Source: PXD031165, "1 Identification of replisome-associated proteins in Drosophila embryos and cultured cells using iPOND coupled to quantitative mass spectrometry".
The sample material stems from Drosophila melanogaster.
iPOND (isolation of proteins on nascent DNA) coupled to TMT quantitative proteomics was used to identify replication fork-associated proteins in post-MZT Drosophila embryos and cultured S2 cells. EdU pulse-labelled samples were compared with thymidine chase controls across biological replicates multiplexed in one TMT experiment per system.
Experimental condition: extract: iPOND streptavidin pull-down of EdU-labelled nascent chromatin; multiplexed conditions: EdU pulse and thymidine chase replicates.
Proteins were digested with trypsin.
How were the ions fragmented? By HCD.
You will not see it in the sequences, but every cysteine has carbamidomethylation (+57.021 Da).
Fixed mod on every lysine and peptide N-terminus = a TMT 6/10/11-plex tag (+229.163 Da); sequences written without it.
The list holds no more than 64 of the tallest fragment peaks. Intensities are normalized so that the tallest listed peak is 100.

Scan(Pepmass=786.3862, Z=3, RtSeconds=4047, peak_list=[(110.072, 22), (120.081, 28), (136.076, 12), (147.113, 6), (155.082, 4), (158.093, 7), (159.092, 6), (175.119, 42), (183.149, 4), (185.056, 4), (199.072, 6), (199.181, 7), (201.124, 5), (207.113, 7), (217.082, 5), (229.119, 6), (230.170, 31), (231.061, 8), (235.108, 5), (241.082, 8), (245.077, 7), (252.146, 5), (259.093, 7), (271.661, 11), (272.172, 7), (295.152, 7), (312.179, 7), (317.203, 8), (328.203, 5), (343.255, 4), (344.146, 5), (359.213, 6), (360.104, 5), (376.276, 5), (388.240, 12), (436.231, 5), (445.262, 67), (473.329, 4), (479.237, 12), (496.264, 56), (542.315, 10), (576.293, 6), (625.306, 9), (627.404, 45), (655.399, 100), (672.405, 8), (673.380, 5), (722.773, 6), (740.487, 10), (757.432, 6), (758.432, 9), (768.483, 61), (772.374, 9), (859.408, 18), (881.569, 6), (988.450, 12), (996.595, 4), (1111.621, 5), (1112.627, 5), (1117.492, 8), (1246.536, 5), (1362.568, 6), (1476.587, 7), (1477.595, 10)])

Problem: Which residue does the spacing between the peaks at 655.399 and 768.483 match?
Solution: Peak-to-peak difference 113.084; matches leucine or isoleucine (L/I), residue mass 113.084.

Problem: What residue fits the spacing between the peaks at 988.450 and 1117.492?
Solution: Gap: 129.042 | Match: glutamate (E) | Residue mass: 129.043

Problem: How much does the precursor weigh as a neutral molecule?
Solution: 2356.137 Da; that is (m/z − 1.00728) times 3.

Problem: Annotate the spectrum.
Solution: b5 (655.399) | b3 (445.262) | b6 (768.483) | y4 (496.264) | a5 (627.404) | y1 (175.119) | whole tag (230.170) | F immonium (120.081) | H immonium (110.072) | y7 (859.408) | y8 (988.450) | y4-NH3 (479.237) | b2 (388.240) | b4 (542.315) | y12 isotope (1477.595) | a6 (740.487) | y5 (625.306) | y6 (772.374) | y9 (1117.492) | EE-H2O internal (241.082) | b1 (317.203) | DD internal (231.061) | DE internal (245.077) | SF-CO internal (207.113) | y12 (1476.587) | y1-NH3 (158.093) | y2 (312.179) | EE internal (259.093) | y2-NH3 (295.152) | b7 (881.569) | ID internal (229.119) | ES-H2O internal (199.072) | IDD internal (344.146) | ES internal (217.082) | DDE internal (360.104) | b9 isotope (1112.627) | y10 (1246.536) | ID-CO internal (201.124) | b9 (1111.621) | SF internal (235.108) | b8 (996.595) | GP internal (155.082)

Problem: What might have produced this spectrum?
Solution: SAGPILIDDEEESFEPSHR
Est. probability: 0.99
Other candidates: none

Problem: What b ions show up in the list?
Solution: b1, b2, b3, b4, b5, b6, b7, b8 and b9.